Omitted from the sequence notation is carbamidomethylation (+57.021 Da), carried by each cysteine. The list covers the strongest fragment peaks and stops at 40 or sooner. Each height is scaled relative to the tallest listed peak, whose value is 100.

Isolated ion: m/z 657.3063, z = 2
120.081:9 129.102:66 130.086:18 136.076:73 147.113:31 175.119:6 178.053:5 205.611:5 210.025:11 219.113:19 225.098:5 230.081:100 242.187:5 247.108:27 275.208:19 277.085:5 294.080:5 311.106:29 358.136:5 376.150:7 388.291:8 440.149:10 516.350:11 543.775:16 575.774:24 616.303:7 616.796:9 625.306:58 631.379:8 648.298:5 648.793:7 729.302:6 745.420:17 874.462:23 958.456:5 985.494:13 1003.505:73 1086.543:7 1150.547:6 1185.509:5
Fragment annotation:
m/z 147.11: y1 +K
m/z 275.21: y2 +K
m/z 388.29: y3 +L
m/z 516.35: y4 +Q
m/z 631.38: y5 +D
m/z 745.42: y6 +N
m/z 874.46: y7 +E
m/z 1003.51: y8 +E
m/z 1150.55: y9 +M(+15.99)
m/z 575.77: y9^2
m/z 311.11: b2 +YM(+15.99)
m/z 440.15: b3 +E
m/z 129.10: y1-18
m/z 130.09: y1-17
m/z 985.49: y8-18
m/z 1086.54: y9-64
m/z 543.78: y9-64^2
m/z 247.11: b2-64
m/z 376.15: b3-64
m/z 625.31: precursor-64^2
m/z 648.30: precursor-18^2
m/z 648.79: precursor-17^2
m/z 242.19: LK internal
m/z 277.09: M(+15.99)E internal
m/z 358.14: NDQ internal
m/z 136.08: immonium Y
Candidate peptides: {"YM(+15.99)EENDQLKK": 0.99}
PTMs: oxidation on M2
Theoretical neutral mass: 1312.5969 Da
Backbone bonds with an ion: 9 of 9
Protein: B-cell receptor-associated protein 31 (BCAP31, P51572)
Protein positions: 150-159
Organism: Homo sapiens
Neutral mass: 1312.598 Da

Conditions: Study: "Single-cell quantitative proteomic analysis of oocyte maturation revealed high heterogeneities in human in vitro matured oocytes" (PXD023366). Sample from Homo sapiens. Sample details: material: oocyte (single cell); time: germinal vesicle stage; treatment: none (immature). Protease for the digest: trypsin. Instrument: Q Exactive HF; fragmentation: HCD.